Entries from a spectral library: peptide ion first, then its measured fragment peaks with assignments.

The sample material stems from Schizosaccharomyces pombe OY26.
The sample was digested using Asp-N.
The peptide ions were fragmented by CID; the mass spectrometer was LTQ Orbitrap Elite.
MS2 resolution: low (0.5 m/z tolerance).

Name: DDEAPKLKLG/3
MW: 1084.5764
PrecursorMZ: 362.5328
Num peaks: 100
119.97 2
128.97 3
167.11 2
184.98 15
185.96 1
189.00 3 y2
202.97 9 a2
215.60 2
226.08 2
230.97 15 b2
231.93 1
235.13 1
242.14 1
244.98 1
247.92 1
255.06 1
260.51 2
263.04 1
266.95 1
271.17 2
271.88 1
274.79 2
279.73 7
281.12 3
281.99 2
283.03 2
289.08 1
290.99 4
293.22 4
296.13 2
297.18 2
298.14 1
298.98 1
300.99 3
301.96 1
303.02 3
304.17 2
304.99 2
306.20 2
307.00 10
308.77 2
310.09 1
311.20 1
312.41 1
313.05 2
313.94 2
314.80 1
315.89 3
317.06 9 y3
318.00 5
319.05 4
320.07 2
321.24 9
324.04 5
324.96 9
326.18 6
327.05 10
328.32 59 y6(2+)
329.56 2
330.25 3
330.87 30
332.02 5
333.13 2
334.23 2
335.30 17
336.70 11
338.23 1
376.99 3
380.92 1
382.05 2
391.30 2
395.10 1
414.65 2
419.39 46 y8-H2O(2+)
425.21 2
427.78 2
428.42 100 y8(2+)
429.44 2
430.23 8 y4
431.54 3
433.30 1
440.35 1
461.28 4
467.42 1
468.15 8
469.70 3
475.61 2
476.99 6
482.13 2
484.25 2
485.92 29 y9(2+)
486.99 1
490.77 4
493.52 4
504.77 6
516.72 2
525.89 14
548.18 1
558.84 2
655.37 2
Match confidence: confident, 99%

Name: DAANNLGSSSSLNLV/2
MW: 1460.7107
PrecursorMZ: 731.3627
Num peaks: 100
228.08 3
345.34 3
372.09 3 b4
441.18 3
469.07 4 b5-NH3
484.16 3
486.27 7 b5
515.25 3
528.27 3 y5-NH3
545.44 4 y5
565.19 8
579.85 4
582.23 16 b6-NH3
585.34 6
593.53 3
598.24 3
599.24 34 b6
600.26 6 b6 13C
602.39 10
607.73 8
615.34 4 y6-NH3
616.26 9
622.19 5
629.17 4
632.32 8 y6
633.56 5
634.93 3
637.39 4
638.30 4
639.24 8 b7-NH3
646.53 9
650.43 3
655.41 27
658.91 4
660.92 3
663.55 8
664.21 41
672.78 100
673.58 7
682.58 4
683.44 7
689.54 6
691.55 7
693.26 5
696.49 6
699.58 3
702.28 6 y7-NH3
704.57 3
743.40 4 b8
746.32 18
747.54 4
762.94 3
767.99 4
770.94 3
777.24 4
785.45 3
786.37 5
787.23 3
789.48 3
792.17 4
794.33 3
800.91 3
802.41 3
806.62 13 y8
813.51 10
821.71 3
827.33 3
828.47 9
829.15 6
830.43 8 b9
831.76 3
835.78 3
837.13 3
838.79 3
840.90 6
842.59 7
845.27 6
846.33 10 y9-NH3
847.56 5
854.45 4
859.44 7
863.39 33 y9
864.33 6 y9 13C
881.24 3
899.33 4 b10-H2O
917.34 5 b10
931.97 3
958.63 3
976.65 7
988.78 7
1004.43 4 b11
1087.58 4
1090.63 4 y11
1099.37 4 b12-H2O
1100.45 4 b12-NH3
1117.41 13 b12
1204.67 4 y12
1214.59 8
1231.41 16 b13
1232.65 3
Match confidence: confident, 99%

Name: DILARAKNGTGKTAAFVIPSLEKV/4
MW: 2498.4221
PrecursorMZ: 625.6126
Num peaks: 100
200.97 8
229.09 4
336.67 21 y6(2+)
337.34 6
393.45 6
427.20 7
496.48 4
529.96 5
533.37 3
539.59 3
555.53 8
556.61 3
557.71 9
560.30 3
563.18 42
564.34 3
566.31 8
567.02 4
568.08 15
572.12 7
572.80 40 b17(3+)
575.42 7 y5
577.34 4
581.11 5
585.81 4
588.30 4
589.31 4
593.43 3
595.54 13
597.58 3
598.33 3
599.09 3
600.85 8
648.08 4
649.02 4
651.41 4
654.42 5
656.28 3
664.01 3
668.23 3
672.39 86 y6
673.41 35 y6 13C
674.51 8
681.95 6
684.17 3
687.42 3
688.76 5
691.86 7
694.39 3
695.44 7
697.18 6
698.18 4
699.37 8
701.31 3
705.15 3
708.85 6
713.68 6
720.51 7
722.38 4
725.05 4
725.92 3
726.57 5
727.54 8
729.97 5
731.11 4
734.08 3
735.31 10 b15(2+)
744.20 25
747.02 6
749.10 3
749.95 3
751.61 3
752.55 4
758.23 25
761.06 3
761.79 4
767.08 6
785.37 11 y7
786.44 5 y7 13C
791.60 3
792.39 4
794.10 3
800.04 3
800.69 14 y16-H2O(2+)
801.87 3
803.26 6
808.59 11 b16(2+)
809.53 9
818.69 3
849.32 6
857.22 3
858.34 100 b17(2+)
859.58 3
864.88 3
865.75 14
905.56 3
906.48 3
914.44 23 b18(2+)
915.21 39
916.21 5
Match confidence: confident, 99%

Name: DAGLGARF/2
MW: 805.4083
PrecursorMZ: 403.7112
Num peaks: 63
141.11 1
159.04 7 a2
166.05 2
187.00 10 b2
211.27 1
215.02 2
244.07 17 b3
244.99 1
246.14 1
277.11 1
282.99 1
287.09 1
291.24 1
301.31 1
305.06 1
310.92 5
312.19 2
315.18 1
317.16 1
321.11 2
322.24 3 y2
327.12 1
328.18 3
329.22 23 a4
330.11 2
331.13 2
339.16 4 b4-H2O
341.11 3
342.23 1
343.11 2
344.10 1
346.21 2
347.14 2
351.25 4
357.20 38 b4
358.11 5 b4 13C
359.13 3
360.06 2
361.09 1
362.13 1
363.04 2
367.16 3
368.09 3
369.12 3
370.16 1
373.22 1
375.28 3 y3-H2O
376.29 1
387.06 2
414.24 3 b5
450.29 100 y4
451.26 8 y4 13C
454.62 1
466.46 4
485.33 1
488.56 2
503.73 1
531.47 2
563.42 7 y5
564.40 1 y5 13C
620.43 28 y6
621.41 3 y6 13C
641.39 4 b7
Match confidence: probable, 90%

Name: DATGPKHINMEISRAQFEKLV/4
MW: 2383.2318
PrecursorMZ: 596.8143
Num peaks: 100
231.07 12 y2
374.88 10
410.75 11
450.47 9
459.03 12
468.05 53 b9(2+)
474.55 9
481.21 9
483.18 11
495.80 9
504.76 10
505.66 9
509.55 14
514.79 17
516.89 18
521.21 17
523.32 9
525.43 14
528.31 11
530.48 13
533.39 15 b10(2+)
534.49 21
537.52 25
539.39 31 y9(2+)
546.20 26
550.56 41
552.44 17
554.34 25
556.28 17
557.05 10
557.73 9
558.83 38
560.23 17
560.97 36
562.93 19
563.59 87
565.55 9
567.97 100
569.23 9
601.97 11
611.03 15
613.82 11
620.03 9
632.67 10
633.65 9
642.07 13
646.34 9
648.32 9
649.21 9
651.71 18
653.14 12
655.01 24
658.21 12
660.87 81
665.59 17
666.80 9
667.55 23
670.39 17
673.38 15
676.62 33
678.66 11
680.97 40 y17(3+)
684.11 21
684.72 71
686.60 13
688.39 17
689.30 63
690.34 21
691.54 12
692.73 12
694.74 43
700.32 62
707.33 35 b7
715.66 20
717.13 10
718.21 14
719.16 25
724.55 28
725.56 14
726.36 69 y12(2+)
727.79 20
731.13 14
733.75 73 y19(3+)
740.35 47
745.24 10
751.00 34
756.76 35
762.92 26
766.02 15
780.62 12
782.48 10
783.36 60 y13(2+)
832.41 10
870.32 10
875.62 20 b16(2+)
908.60 15
921.22 9
949.47 20
1005.04 11
1013.90 65 b18(2+)
Match confidence: confident, 99%